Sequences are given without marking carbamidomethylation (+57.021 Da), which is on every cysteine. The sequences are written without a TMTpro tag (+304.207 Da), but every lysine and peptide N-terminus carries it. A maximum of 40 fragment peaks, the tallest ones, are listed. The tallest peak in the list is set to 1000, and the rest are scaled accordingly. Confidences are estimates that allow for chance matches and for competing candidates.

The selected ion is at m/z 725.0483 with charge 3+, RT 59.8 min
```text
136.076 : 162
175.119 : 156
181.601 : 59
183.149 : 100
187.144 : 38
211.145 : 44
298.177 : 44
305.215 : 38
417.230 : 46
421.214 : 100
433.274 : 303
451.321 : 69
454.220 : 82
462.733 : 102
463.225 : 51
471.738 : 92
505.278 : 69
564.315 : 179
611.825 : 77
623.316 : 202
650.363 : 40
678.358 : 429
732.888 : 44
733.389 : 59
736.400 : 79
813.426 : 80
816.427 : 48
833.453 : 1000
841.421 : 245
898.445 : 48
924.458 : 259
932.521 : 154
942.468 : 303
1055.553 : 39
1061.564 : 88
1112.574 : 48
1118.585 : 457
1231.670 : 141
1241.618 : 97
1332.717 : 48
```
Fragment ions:
- y1 +R, 175.12
- y5, 623.32
- y6 +I, 736.40
- y7 +P, 833.45
- y7(2+), 417.23
- y8 +V, 932.52
- y9 +E, 1061.56
- y10 +G, 1118.59
- y11 +I, 1231.67
- y12 +T, 1332.72
- b1 +Q, 433.27
- b2 +M, 564.32
- b3 +N, 678.36
- b4 +Y, 841.42
- b5 +T, 942.47
- b6 +I, 1055.55
- b7 +G, 1112.57
- b8 +E, 1241.62
- y7-NH3, 816.43
- b5-H2O, 924.46
- a3, 650.36
- a4, 813.43
- int(PI-CO), 183.15
- int(PI), 211.15
- int(PIS), 298.18
- imm(Y), 136.08
- tag ion, 305.22
Rank 1: QMNYTIGEVPISFVDR (firm, 99%)
PTMs: only the fixed ones
Chemical formula: C91[13C]7H154N22[15N]2O29S
Monoisotopic mass: 2172.1210 Da
Error: +1.0 ppm
Intensity explained: 84%
Bonds covered: 12 of 15
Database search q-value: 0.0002
Protein match: Dolichol-phosphate mannosyltransferase subunit 1 (Dpm1, O70152)
Position in protein: 219-234
Precursor neutral mass: 2172.123 Da
Order not shown by the fragments: S12-D15

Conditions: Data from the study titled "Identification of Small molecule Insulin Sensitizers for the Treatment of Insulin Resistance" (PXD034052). Organism of origin: Mus musculus. The study develops a luminescence-based high-throughput assay for GLUT4 translocation and identifies a small-molecule insulin sensitizer that acts through Unc119 proteins, independently of PPAR. Proteomics samples were TMTpro 16-plex labelled, pooled and fractionated, so each run holds a mix of conditions. Experimental condition: multiplex: pooled TMTpro-16plex channels of mixed experimental conditions. The proteins were cleaved with trypsin. Run on Orbitrap Eclipse, fragmented with HCD.